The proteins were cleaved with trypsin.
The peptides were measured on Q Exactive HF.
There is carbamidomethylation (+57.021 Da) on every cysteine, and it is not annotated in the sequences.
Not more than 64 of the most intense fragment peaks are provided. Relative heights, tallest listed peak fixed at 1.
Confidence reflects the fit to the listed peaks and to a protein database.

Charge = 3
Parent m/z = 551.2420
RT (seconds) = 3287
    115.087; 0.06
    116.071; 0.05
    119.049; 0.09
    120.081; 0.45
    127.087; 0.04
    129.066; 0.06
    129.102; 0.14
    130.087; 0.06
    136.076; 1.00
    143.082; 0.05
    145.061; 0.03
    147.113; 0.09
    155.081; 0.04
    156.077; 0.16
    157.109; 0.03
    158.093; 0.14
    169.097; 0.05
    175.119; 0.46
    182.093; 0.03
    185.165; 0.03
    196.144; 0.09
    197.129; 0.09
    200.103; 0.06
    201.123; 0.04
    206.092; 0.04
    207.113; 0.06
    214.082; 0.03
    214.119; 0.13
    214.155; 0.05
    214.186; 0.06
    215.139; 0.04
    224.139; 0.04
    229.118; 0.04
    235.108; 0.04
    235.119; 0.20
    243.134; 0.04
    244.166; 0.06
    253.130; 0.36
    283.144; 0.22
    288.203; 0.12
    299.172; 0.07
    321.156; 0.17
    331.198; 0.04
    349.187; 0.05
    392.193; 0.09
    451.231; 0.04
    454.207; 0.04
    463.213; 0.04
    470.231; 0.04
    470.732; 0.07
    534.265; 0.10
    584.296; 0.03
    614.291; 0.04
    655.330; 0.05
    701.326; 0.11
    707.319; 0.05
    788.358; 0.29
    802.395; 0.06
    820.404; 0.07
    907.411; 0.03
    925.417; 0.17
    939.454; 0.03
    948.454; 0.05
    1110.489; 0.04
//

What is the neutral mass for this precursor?
1650.704 Da, which is the difference m/z − 1.00728 multiplied by 3.

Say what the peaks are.
175.119 y1+ +R, 451.231 y3+ +FE, 614.291 y4+ +Y, 701.326 y5+ +S, 788.358 y6+ +S, 925.417 y7+ +H, 463.213 y7++, 1110.489 y9+ +GQ, 157.109 y1-H2O+, 158.093 y1-NH3+, 907.411 y7-H2O+, 454.207 y7-H2O++, 283.144 a2+, 145.061 internal-GS, 120.081 imm(F), 136.076 imm(Y)

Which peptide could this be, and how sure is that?
YFGSSGQHSSYFER, 99%

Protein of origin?
Signal transduction protein TRAP (traP, Q7A2Q4), residues 147 to 160.

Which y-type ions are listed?
y1, y3, y4, y5, y6, y7 and y9.